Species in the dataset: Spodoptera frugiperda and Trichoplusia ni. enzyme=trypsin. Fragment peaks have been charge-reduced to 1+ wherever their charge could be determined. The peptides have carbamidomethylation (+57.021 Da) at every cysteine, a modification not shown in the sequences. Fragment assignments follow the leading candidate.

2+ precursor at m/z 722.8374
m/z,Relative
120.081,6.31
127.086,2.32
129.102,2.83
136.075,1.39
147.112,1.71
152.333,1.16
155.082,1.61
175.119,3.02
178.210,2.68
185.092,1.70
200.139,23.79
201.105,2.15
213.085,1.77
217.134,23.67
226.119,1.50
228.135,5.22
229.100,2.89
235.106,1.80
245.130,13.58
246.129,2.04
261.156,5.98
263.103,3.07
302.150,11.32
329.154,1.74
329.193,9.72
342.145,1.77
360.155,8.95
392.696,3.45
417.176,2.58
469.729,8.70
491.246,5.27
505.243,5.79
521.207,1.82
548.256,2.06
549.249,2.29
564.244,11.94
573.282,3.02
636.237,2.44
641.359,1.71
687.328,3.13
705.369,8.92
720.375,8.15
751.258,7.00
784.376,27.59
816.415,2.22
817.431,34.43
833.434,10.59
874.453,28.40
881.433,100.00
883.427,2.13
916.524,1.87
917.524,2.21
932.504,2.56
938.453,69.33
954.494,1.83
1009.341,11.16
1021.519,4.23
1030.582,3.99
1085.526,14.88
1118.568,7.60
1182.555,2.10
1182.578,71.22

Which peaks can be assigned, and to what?
120.081 is imm. F, 127.086 is int GP-CO, 155.082 is int GP, 175.119 is y1, 185.092 is int DP-CO, 213.085 is int DP, 217.134 is int PF-CO, 235.106 is a2, 245.130 is int PF, 263.103 is b2, 302.150 is int PFG, 329.193 is y3, 342.145 is b3-H2O, 360.155 is b3, 392.696 is y8²⁺, 417.176 is int DPFG, 469.729 is y10²⁺, 564.244 is b5, 573.282 is y5, 687.328 is y7, 720.375 is y8-CH4SO, 784.376 is y8, 817.431 is y9-CH4SO, 874.453 is y10-CH4SO, 881.433 is y9, 938.453 is y10, 1021.519 is y11-CH4SO, 1085.526 is y11, 1182.578 is y12

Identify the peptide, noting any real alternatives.
1. FDPFGPPGGPM[+15.9949]PGR: high, 99%

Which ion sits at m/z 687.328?
m/z 687.328 represents y7, namely the last 7 residues (GGPMPGR), charge 1+.

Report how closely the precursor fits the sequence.
Error -0.2 ppm vs. calculated m/z 722.8375.

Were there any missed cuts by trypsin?
No missed sites.